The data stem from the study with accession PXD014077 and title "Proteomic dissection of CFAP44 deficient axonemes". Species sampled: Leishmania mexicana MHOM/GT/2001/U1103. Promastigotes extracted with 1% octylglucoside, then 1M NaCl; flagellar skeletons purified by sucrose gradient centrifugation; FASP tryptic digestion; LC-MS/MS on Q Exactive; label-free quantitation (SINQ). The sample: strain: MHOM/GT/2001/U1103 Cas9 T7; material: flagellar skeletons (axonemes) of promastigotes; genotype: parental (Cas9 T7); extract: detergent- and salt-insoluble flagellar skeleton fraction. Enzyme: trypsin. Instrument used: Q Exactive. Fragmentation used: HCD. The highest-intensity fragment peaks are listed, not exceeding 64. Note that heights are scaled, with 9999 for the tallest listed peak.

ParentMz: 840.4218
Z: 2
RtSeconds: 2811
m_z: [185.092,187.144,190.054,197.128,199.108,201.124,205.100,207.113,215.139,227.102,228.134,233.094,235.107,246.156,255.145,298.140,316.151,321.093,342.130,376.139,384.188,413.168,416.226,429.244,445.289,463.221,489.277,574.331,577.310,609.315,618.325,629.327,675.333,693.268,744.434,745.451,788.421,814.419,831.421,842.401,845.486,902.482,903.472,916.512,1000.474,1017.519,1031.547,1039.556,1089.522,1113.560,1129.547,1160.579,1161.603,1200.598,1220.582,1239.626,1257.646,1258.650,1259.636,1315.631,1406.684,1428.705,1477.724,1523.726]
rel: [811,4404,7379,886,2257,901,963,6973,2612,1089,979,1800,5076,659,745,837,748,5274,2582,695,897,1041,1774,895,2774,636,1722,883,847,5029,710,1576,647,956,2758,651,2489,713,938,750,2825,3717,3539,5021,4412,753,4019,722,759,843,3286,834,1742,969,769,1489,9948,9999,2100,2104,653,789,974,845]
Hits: {"SFLDSLGEGRETAAAR": "good, 90%"}
Monoisotopic mass: 1678.8275 Da | Share of listed intensity explained: 26% | Backbone bonds with an ion: 7 of 15 | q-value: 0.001
Labelled peaks: 207.113 -> a2, 235.107 -> b2, 246.156 -> y2, 298.140 -> int. LDS-H2O, 316.151 -> int. LDS, 416.226 -> y8++, 463.221 -> b4, 489.277 -> y5, 609.315 -> y12++, 618.325 -> y6, 814.419 -> y8-NH3, 831.421 -> p-H2O++, 1000.474 -> y10-NH3, 1017.519 -> y10, 1113.560 -> y11-NH3, 1200.598 -> y12-NH3, 1315.631 -> y13-NH3, 1428.705 -> y14-NH3